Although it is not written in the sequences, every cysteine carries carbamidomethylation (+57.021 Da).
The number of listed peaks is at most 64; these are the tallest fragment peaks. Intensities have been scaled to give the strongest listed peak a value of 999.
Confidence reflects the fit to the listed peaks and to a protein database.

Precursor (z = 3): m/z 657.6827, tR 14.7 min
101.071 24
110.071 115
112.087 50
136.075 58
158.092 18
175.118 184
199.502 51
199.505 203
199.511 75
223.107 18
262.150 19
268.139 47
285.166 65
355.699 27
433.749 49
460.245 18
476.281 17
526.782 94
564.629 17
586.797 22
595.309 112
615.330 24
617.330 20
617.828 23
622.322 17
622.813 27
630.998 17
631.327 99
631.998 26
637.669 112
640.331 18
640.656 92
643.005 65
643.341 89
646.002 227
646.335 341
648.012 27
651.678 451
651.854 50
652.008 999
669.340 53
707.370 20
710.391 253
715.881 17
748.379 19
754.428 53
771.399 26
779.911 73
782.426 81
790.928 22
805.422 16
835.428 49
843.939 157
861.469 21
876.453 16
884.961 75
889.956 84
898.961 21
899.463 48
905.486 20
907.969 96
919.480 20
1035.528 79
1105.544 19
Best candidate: QRQQQLHGERPHLTSR
Match confidence: almost certain, 99%
Other possibilities: none
Modifications: none; Chemical formula: C81H135N33O25; Calculated monoisotopic mass: 1970.0307 Da; Precursor error: -2.2 ppm; Intensity explained: 68%; Protein match: Coiled-coil domain-containing protein 137 (CCDC137, Q6PK04); Organism: Homo sapiens; Observed mass: 1970.026 Da; Order taken from the database: Q1-R2, G8-E9, P11-H12, L13-T14
Annotation: y1 = 175.118, y2 = 262.150, y4 = 476.281, y6 = 710.391, y6++ = 355.699, y7++ = 433.749, y9++ = 526.782, y10++ = 595.309, y11++ = 651.854, y12++ = 715.881, y13++ = 779.911, y14++ = 843.939, b2 = 285.166, b5 = 669.340, b6 = 782.426, b7 = 919.480, b7++ = 460.245, b9 = 1105.544, b10++ = 631.327, b12++ = 748.379, b15++ = 898.961, y1-NH3 = 158.092, y9-NH3 = 1035.528, y10-NH3++ = 586.797, y11-NH3++ = 643.341, y12-NH3++ = 707.370, y13-NH3++ = 771.399, y14-NH3++ = 835.428, b2-NH3 = 268.139, b10-H2O++ = 622.322, b10-NH3++ = 622.813, b15-H2O++ = 889.956, a1 = 101.071, a6 = 754.428, precursor-H2O+++ = 651.678, precursor-NH3+++ = 652.008, imm(H) = 110.071, imm(R-NH3) = 112.087

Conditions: Sample origin: Homo sapiens. Conditions of this sample: strain: HEK293; material: cells; method: SILAC labelling; fraction: 04. Peptides were generated by digestion with trypsin. The method of fragmentation was HCD.